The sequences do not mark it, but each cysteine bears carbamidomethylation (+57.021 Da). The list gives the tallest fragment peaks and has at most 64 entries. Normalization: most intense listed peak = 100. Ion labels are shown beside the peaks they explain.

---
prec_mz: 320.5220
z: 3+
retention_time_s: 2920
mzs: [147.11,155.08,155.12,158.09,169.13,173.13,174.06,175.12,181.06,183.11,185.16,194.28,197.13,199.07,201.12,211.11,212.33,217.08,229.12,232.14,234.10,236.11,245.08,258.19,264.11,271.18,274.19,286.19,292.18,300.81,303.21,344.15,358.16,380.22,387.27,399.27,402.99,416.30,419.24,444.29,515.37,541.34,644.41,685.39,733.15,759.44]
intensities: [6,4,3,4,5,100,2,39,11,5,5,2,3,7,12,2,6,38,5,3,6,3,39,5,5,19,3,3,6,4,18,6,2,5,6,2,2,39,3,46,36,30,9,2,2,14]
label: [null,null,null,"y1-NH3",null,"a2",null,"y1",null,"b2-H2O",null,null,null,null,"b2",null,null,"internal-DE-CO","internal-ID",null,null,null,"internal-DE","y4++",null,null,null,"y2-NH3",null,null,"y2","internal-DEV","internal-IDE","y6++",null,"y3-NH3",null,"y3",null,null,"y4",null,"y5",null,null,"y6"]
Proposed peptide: SIDEVIKR
Certainty: confident, 99%
Alternative assignments: n/a
Mods: none
Stretches of unproven order: S1-I2

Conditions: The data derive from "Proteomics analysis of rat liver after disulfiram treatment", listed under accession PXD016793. The analysed material came from Rattus norvegicus. The digestion used trypsin. Instrument used: Q Exactive. Fragmentation used: HCD.